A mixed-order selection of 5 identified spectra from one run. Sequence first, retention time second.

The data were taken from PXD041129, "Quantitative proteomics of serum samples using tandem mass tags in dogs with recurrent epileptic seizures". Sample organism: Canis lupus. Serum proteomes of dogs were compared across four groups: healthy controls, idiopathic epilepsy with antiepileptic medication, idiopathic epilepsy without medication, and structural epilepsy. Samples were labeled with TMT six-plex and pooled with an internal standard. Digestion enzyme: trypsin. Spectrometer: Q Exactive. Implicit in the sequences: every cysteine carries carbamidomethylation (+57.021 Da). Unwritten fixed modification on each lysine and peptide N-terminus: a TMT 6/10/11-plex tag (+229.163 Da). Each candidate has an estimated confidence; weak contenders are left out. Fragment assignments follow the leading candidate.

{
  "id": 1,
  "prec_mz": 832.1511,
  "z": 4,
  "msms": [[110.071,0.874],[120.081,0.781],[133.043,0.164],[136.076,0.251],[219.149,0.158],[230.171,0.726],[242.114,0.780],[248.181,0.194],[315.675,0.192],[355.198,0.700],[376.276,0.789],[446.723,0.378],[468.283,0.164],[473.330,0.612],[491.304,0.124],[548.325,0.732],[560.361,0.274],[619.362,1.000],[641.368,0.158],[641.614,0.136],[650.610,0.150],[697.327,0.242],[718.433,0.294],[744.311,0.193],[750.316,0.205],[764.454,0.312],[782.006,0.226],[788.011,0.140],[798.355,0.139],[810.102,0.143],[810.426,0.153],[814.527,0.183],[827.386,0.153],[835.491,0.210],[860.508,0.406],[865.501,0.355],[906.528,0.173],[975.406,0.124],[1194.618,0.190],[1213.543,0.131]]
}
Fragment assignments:
| m/z | ion |
|---|---|
| 619.362 | y4 |
| 110.071 | Imm-H |
| 376.276 | y1 |
| 120.081 | Imm-F |
| 548.325 | y3 |
| 230.171 | intact tag |
| 446.723 | b5²⁺ |
| 865.501 | y6 |
| 718.433 | y5 |
| 697.327 | b10²⁺ |
| 750.316 | b18³⁺ |
| 315.675 | b3²⁺ |
| 133.043 | Imm-C(cam) |
| 650.610 | b15³⁺ |
| 788.011 | b19³⁺ |
| 798.355 | b12²⁺ |
| 491.304 | y2 |
| 975.406 | b15²⁺ |
Peptide: REDFDVESADSN(+0.98)GHCPDSLVFVAGDK, very likely
Eluted at 74.9 min

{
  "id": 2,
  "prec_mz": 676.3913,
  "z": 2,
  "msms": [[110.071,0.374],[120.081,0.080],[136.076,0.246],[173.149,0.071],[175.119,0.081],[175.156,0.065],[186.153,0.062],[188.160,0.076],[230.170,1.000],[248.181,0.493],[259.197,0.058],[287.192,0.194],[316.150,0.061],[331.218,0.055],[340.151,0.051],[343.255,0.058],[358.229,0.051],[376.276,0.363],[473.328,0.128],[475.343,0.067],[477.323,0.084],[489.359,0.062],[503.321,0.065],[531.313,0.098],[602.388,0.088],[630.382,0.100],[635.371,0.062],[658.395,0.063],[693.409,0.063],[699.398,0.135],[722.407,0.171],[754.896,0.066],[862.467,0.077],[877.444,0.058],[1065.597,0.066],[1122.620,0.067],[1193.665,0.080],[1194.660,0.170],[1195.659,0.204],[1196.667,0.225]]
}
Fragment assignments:
| m/z | ion |
|---|---|
| 230.170 | intact tag |
| 376.276 | y1 |
| 287.192 | b1 |
| 722.407 | y4 |
| 699.398 | b5-H2O |
| 630.382 | b4 |
| 531.313 | b3 |
| 602.388 | a4 |
| 120.081 | Imm-F |
| 475.343 | y2 |
| 1065.597 | y7 |
| 503.321 | a3 |
| 635.371 | y3 |
| 877.444 | b6 |
| 259.197 | a1 |
Peptide: GPFVSCVK, near certain
Eluted at 64.0 min

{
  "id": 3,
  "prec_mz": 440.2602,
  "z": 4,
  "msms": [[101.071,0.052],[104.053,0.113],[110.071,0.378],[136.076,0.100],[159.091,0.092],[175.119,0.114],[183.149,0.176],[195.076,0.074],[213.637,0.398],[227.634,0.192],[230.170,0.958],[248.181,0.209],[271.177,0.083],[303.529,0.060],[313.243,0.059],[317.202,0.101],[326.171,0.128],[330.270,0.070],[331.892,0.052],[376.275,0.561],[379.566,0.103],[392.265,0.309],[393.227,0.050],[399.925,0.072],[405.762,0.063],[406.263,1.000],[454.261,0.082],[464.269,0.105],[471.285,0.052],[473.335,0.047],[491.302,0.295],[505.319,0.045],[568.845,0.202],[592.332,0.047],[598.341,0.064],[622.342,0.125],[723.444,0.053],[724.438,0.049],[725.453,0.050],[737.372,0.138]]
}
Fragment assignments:
| m/z | ion |
|---|---|
| 406.263 | b3²⁺ |
| 230.170 | intact tag |
| 376.275 | y1 |
| 110.071 | Imm-H |
| 491.302 | y2 |
| 568.845 | b6²⁺ |
| 227.634 | b2²⁺ |
| 737.372 | y4 |
| 326.171 | internal PLN(+0.98) |
| 622.342 | y3 |
| 104.053 | Imm-M |
| 379.566 | b6³⁺ |
| 317.202 | b1 |
| 271.177 | b3³⁺ |
| 454.261 | b2 |
| 303.529 | b4³⁺ |
Peptide: SHKPLN(+0.98)MDK, near certain
Eluted at 47.8 min

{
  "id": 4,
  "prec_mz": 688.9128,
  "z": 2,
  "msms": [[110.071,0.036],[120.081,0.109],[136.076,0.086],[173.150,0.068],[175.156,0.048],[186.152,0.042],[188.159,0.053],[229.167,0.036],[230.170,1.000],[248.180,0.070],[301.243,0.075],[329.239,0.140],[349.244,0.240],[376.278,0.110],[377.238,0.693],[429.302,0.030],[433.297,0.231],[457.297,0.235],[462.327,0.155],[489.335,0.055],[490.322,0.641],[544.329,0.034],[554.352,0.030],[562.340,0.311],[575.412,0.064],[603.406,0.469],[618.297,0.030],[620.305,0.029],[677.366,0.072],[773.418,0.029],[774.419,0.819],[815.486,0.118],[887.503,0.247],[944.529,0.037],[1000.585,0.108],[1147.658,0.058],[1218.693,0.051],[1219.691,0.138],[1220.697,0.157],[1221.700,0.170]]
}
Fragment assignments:
| m/z | ion |
|---|---|
| 230.170 | intact tag |
| 774.419 | y5 |
| 377.238 | b1 |
| 490.322 | b2 |
| 603.406 | b3 |
| 562.340 | y3 |
| 887.503 | y6 |
| 349.244 | a1 |
| 433.297 | y2 |
| 462.327 | a2 |
| 815.486 | b5 |
| 376.278 | y1 |
| 120.081 | Imm-F |
| 1000.585 | y7 |
| 677.366 | y4 |
| 575.412 | a3 |
| 944.529 | b6 |
| 544.329 | y3-H2O |
Peptide: FILPDEGK, near certain
Eluted at 77.0 min

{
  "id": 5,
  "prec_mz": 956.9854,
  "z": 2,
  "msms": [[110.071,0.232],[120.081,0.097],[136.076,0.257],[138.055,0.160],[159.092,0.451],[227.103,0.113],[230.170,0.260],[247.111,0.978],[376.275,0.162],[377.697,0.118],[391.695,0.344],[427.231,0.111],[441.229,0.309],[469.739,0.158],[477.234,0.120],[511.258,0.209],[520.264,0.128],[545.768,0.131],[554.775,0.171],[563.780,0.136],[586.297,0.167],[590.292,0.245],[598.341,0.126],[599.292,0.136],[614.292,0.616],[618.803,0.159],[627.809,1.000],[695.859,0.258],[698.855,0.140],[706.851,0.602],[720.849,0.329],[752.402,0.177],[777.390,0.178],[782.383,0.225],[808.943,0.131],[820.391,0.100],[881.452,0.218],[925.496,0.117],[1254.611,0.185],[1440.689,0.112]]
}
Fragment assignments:
| m/z | ion |
|---|---|
| 627.809 | b11²⁺ |
| 247.111 | y2 |
| 614.292 | b3 |
| 159.092 | Imm-W |
| 720.849 | b12²⁺ |
| 230.170 | intact tag |
| 590.292 | b10-H2O²⁺ |
| 110.071 | Imm-H |
| 782.383 | b5 |
| 881.452 | b6 |
| 511.258 | b8-H2O²⁺ |
| 1254.611 | b11 |
| 777.390 | b13²⁺ |
| 554.775 | b9-H2O²⁺ |
| 586.297 | a3 |
| 618.803 | b11-H2O²⁺ |
| 563.780 | b9²⁺ |
| 520.264 | b8²⁺ |
| 477.234 | b2 |
| 1440.689 | b12 |
Peptide: SCHPAVGTSAGWIIPM, near certain
Eluted at 85.3 min